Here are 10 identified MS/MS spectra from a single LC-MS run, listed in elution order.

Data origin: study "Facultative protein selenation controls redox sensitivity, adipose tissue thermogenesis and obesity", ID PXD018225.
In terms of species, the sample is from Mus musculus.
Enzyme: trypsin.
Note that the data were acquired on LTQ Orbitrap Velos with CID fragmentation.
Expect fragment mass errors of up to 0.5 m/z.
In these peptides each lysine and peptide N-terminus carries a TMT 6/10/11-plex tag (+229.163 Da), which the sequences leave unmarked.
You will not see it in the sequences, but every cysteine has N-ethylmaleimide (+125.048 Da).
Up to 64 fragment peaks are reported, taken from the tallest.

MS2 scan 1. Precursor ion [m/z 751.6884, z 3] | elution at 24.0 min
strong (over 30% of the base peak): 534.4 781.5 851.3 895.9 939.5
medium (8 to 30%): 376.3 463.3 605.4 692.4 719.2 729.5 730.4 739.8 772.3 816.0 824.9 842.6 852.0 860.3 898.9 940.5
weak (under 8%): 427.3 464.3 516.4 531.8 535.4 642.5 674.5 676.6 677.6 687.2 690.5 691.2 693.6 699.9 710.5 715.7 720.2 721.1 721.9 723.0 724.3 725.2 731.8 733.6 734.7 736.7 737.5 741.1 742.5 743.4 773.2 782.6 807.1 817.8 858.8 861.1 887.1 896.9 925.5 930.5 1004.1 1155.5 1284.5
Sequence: SFANM[Oxidation]DDEENYSAASK (0.99)
Marked peaks:
ion	m/z
y1	376.3
y2	463.3
y3	534.4
y4	605.4
y5	692.4
y11^2+	729.5
b8	1155.5
b9	1284.5
b10^2+	699.9
b11^2+	781.5
b12^2+	824.9
b15^2+	939.5
b11-18^2+	772.3
b12-18^2+	816.0
b13^2+ or y13^2+	860.3
y5 iso1	693.6

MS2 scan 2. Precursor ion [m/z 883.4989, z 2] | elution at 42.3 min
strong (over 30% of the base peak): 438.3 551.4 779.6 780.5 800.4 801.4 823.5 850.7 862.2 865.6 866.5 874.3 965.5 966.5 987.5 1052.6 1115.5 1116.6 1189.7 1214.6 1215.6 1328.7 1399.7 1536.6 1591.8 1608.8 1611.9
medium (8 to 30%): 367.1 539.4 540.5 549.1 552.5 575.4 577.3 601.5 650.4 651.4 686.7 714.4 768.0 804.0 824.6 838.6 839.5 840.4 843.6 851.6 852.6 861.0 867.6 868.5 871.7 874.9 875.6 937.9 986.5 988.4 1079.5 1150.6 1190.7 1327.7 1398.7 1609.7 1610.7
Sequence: HALVEADIAIQAER as its M+1 isotope (0.90)
Marked peaks:
ion	m/z
y7	800.4
y9	986.5
y10	1115.5
y11	1214.6
y12	1327.7
y13	1398.7
b1	367.1
b2	438.3
b3	551.4
b4	650.4
b5	779.6
b7	965.5
b9^2+	575.4
parent-18^2+	874.3
parent-17^2+	874.9
b3 iso1	552.5

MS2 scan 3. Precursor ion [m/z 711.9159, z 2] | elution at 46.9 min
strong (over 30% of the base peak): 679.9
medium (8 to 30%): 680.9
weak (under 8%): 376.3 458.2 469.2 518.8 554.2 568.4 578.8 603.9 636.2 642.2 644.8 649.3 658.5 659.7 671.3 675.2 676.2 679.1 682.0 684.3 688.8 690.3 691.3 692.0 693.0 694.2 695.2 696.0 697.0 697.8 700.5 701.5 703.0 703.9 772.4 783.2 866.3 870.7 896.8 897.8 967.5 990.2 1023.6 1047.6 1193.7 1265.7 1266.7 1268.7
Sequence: GLSM[Oxidation]NWLK (0.90)
Marked peaks:
ion	m/z
y1	376.3
parent-18^2+	703.0

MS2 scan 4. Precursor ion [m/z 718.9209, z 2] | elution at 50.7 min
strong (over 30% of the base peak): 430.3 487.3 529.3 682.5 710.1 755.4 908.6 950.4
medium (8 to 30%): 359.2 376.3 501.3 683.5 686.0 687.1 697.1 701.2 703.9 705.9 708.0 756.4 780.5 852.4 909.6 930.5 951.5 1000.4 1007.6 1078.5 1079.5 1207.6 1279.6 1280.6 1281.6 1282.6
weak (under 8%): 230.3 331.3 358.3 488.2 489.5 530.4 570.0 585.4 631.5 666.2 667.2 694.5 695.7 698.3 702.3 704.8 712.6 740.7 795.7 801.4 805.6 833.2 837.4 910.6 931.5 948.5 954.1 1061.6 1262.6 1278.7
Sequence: EAVPEPPLLSR (0.99)
Marked peaks:
ion	m/z
y5	585.4
y6	682.5
y8	908.6
y9	1007.6
y10	1078.5
b1	359.2
b2	430.3
b3	529.3
b5	755.4
b6	852.4
b10	1262.6
y3-17	358.3
y10-17	1061.6
a1	331.3
a3	501.3
parent-18^2+	710.1
b3 iso1	530.4
y6 iso1	683.5
b5 iso1	756.4
y8 iso1	909.6
y10 iso1	1079.5

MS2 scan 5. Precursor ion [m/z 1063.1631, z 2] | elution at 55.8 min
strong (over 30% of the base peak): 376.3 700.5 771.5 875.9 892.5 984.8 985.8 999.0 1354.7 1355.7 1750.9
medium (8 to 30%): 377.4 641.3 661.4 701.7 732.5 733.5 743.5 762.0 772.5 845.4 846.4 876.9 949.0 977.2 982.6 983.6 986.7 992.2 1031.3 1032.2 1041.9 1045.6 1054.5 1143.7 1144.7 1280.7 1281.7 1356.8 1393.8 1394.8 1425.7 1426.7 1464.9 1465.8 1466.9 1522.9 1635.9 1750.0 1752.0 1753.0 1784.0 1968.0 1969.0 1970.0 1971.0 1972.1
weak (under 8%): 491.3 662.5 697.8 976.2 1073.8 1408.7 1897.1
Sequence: IKAPGFAHLAGLDK (0.99)
Marked peaks:
ion	m/z
y1	376.3
y2	491.3
y4	661.4
y5	732.5
y6	845.4
y7	982.6
y11	1354.7
y12	1425.7
y13^2+	892.5
b2	700.5
b3	771.5
b7	1143.7
b8	1280.7
b9	1393.8
b9^2+	697.8
b10	1464.9
b13	1750.0
b13^2+	875.9
y12-17	1408.7
a3	743.5
y1 iso1	377.4
y4 iso1	662.5
b2 iso1	701.7
b3 iso1	772.5
y6 iso1	846.4
y7 iso1	983.6

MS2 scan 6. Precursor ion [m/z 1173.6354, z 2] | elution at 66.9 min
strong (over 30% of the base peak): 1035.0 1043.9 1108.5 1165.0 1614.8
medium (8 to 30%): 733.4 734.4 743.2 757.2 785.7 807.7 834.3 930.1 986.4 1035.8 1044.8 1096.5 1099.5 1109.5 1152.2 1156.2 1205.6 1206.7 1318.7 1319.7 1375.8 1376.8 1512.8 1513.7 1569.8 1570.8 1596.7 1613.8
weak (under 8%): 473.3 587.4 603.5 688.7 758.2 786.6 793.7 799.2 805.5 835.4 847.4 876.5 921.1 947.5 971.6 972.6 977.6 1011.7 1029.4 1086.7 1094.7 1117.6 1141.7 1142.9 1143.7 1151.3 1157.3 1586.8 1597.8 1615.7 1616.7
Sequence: KSMAASGNLGHTPFLDEL (0.99)
Marked peaks:
ion	m/z
y6	733.4
y7	834.3
y8	971.6
y10	1141.7
b1	587.4
b3	805.5
b4	876.5
b5	947.5
b8	1205.6
b9	1318.7
b10	1375.8
b11	1512.8
b12	1613.8
b16^2+	1043.9
b17^2+	1108.5
b12-17	1596.7
parent-18^2+	1165.0
y7 iso1	835.4
b8 iso1	1206.7
b9 iso1	1319.7
b12-17 iso1	1597.8

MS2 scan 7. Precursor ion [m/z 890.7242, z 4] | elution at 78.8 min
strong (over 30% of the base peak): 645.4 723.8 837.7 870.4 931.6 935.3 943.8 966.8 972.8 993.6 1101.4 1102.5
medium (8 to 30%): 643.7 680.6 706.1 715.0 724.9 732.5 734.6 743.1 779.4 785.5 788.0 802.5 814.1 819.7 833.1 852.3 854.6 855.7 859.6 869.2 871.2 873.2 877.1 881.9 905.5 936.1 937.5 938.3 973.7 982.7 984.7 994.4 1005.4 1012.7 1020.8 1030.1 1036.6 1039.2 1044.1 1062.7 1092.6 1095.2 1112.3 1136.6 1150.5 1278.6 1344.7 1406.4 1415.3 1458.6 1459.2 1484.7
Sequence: LSTPLQTNCTASESVVQSPSVATTASPATK (0.90)
Marked peaks:
ion	m/z
y4	645.4
y5	732.5
y12^2+	680.6
y14^2+	788.0
y15^2+	837.7
b11	1484.7
b15^2+	943.8
b16^2+	993.6
b18^2+	1101.4
y6-18	785.5
b15-18^2+	935.3
b16-18^2+	984.7

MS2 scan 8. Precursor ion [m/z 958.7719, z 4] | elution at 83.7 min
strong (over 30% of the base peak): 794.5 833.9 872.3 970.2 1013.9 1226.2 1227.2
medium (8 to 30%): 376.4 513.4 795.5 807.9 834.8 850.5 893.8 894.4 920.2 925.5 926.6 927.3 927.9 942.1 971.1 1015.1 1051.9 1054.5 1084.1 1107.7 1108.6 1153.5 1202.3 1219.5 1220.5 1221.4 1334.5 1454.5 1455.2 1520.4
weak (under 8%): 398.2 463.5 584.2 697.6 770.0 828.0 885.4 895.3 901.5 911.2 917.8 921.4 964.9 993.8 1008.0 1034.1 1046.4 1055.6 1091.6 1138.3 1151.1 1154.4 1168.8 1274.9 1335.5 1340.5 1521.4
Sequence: TGLYNYYDDEKEKLQMVEMPLAHK (0.99)
Marked peaks:
ion	m/z
y1	376.4
y2	513.4
y3	584.2
y4	697.6
y5	794.5
y6	925.5
y6^2+	463.5
y7	1054.5
y8	1153.5
y12^2+	942.1
y15^3+	833.9
y16^3+	872.3
b8	1219.5
b9	1334.5
b11^2+	911.2
b15^2+	1274.9
b15^3+	850.5
b16^2+	1340.5
b18^2+	1454.5
b18^3+	970.2
b19^3+	1013.9
y5 iso1	795.5
y7 iso1	1055.6
b9 iso1	1335.5

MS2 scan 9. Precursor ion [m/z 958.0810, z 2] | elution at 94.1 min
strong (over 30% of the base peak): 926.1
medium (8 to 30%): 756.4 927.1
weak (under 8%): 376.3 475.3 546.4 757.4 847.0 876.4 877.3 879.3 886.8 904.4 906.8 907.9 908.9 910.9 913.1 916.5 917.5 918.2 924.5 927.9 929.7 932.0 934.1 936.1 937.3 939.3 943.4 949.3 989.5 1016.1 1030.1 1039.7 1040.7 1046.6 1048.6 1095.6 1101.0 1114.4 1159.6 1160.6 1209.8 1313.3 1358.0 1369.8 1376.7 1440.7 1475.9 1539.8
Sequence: GNM[Oxidation]GTGILGLPLAVK (0.99)
Marked peaks:
ion	m/z
y1	376.3
y2	475.3
y3	546.4
y5	756.4
y8	1039.7
b7	876.4
b8	989.5
b10	1159.6
b13	1440.7
b14	1539.8
parent-18^2+	949.3
y5 iso1	757.4
b7 iso1	877.3
y8 iso1	1040.7
b10 iso1	1160.6

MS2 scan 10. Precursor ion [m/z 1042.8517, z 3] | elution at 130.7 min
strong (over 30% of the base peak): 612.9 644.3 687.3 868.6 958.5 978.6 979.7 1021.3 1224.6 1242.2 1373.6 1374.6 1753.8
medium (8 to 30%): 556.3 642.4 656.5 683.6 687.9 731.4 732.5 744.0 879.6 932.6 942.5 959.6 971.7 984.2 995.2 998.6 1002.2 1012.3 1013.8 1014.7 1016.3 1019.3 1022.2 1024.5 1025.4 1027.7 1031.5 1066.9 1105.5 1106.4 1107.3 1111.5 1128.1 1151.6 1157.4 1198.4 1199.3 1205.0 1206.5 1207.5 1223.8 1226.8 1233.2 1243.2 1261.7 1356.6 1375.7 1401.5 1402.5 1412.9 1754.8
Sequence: SPLDPDSGLLSCTLPNGFGGLSGPEGER (0.90)
Marked peaks:
ion	m/z
y6	644.3
y7	731.4
y10	958.5
y11	1105.5
y14	1373.6
y14^2+	687.3
y15^2+	744.0
b4	642.4
b8	998.6
b9	1111.5
b10	1224.6
b10^2+	612.9
b14	1753.8
b22^2+	1242.2
y22-18^2+	1128.1
b14-18^2+	868.6
b22-18^2+	1233.2
b23-18^2+	1261.7
y7 iso1	732.5
y10 iso1	959.6
y14 iso1	1374.6
b14 iso1	1754.8